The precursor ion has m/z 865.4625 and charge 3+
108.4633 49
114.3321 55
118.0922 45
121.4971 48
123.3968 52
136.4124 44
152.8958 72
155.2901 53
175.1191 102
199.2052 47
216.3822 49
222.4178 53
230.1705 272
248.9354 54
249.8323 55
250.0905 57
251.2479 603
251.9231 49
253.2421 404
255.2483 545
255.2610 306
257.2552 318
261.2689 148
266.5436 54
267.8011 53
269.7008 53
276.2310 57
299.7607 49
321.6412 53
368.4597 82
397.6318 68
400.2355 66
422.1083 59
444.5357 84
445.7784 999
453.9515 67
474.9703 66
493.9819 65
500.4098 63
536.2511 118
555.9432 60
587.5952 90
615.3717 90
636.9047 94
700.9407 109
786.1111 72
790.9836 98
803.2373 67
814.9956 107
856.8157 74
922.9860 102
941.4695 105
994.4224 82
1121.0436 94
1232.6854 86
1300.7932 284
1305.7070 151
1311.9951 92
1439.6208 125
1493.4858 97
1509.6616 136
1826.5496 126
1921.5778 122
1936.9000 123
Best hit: [+42.0106]-SQK[+229.1629]IK[+229.1629]AGSVVEMQGDEMTR
Probability correct: 0.90
Precursor error: +1.8 ppm; Matched intensity: 12%; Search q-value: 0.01; Protein: Isocitrate dehydrogenase [NADP] (A0A3Q2C9H4); Position in protein: 2-20; Taxon: Cyprinodon variegatus
Assignments: {"y(1)": 175.1191, "intact tag": 230.1705, "y(4)": 536.2511, "b(3)": 615.3717, "b(8)": 1300.7932, "y(14)": 1509.6616}

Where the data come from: Sample organism: Cyprinodon variegatus. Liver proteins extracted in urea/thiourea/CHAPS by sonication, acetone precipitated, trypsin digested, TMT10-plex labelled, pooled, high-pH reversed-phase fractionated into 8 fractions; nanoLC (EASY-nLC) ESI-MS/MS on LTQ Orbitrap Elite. Sample conditions: run type: fraction series; material: liver; sex: male; TMT mix: 5 ethinyl estradiol 100 ng/L pools and 5 solvent control (DMSO) pools; time: 7 days exposure. Protease used: trypsin. Acquisition instrument: LTQ Orbitrap Elite.